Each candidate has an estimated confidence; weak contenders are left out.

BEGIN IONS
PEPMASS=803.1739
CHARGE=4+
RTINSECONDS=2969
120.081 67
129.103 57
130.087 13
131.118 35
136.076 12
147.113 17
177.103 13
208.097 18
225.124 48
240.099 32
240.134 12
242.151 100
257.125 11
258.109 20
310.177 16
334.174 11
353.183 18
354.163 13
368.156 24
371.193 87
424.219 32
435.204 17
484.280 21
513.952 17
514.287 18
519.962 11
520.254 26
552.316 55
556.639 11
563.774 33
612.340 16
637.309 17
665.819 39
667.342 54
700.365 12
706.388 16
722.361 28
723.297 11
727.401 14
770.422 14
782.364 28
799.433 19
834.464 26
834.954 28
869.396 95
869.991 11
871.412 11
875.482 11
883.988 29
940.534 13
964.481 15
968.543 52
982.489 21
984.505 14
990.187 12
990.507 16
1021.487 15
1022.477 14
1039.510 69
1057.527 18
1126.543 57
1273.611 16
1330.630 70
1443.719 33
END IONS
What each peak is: 147.113 -> y(1) +K, 310.177 -> y(2) +Y, 424.219 -> y(3) +N, 552.316 -> y(4) +K, 667.342 -> y(5) +D, 334.174 -> y(5)++, 782.364 -> y(6) +D, 869.396 -> y(7) +S, 435.204 -> y(7)++, 982.489 -> y(8) +L, 1039.510 -> y(9) +G, 520.254 -> y(9)++, 1126.543 -> y(10) +S, 563.774 -> y(10)++, 1273.611 -> y(11) +F, 637.309 -> y(11)++, 1330.630 -> y(12) +G, 665.819 -> y(12)++, 1443.719 -> y(13) +I, 722.361 -> y(13)++, 964.481 -> y(17)++, 1057.527 -> y(19)++ +SV, 990.187 -> y(26)+++, 242.151 -> b(2) +LQ, 371.193 -> b(3) +E, 484.280 -> b(4) +I, 612.340 -> b(5) +Q, 968.543 -> b(8) +KEV, 706.388 -> b(12)++, 770.422 -> b(13)++ +Q, 513.952 -> b(13)+++, 556.639 -> b(14)+++ +Q, 883.988 -> b(15)++ +V, 940.534 -> b(16)++ +I, 129.103 -> y(1)-H2O, 130.087 -> y(1)-NH3, 1021.487 -> y(9)-H2O, 1022.477 -> y(9)-NH3, 225.124 -> b(2)-NH3, 353.183 -> b(3)-H2O, 354.163 -> b(3)-NH3, 875.482 -> b(15)-NH3++, 240.099 -> internal QE-H2O, 257.125 -> internal QQ, 258.109 -> internal QE, 120.081 -> imm. F, 136.076 -> imm. Y, 514.287 -> b(13)+++ isotope
Peptide: LQEIQKEVKSVEQQVIGFSGLSDDKNYK (99%)
Mods: none; Explained intensity: 85%; Bond coverage: 23 of 27; Species: Homo sapiens; Neutral mass: 3208.666 Da; Stretches of unproven order: L1-Q2, K6-V8, S10-V11

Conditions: The sample material stems from Homo sapiens. Proteins were digested with trypsin. Precursors were fragmented using HCD.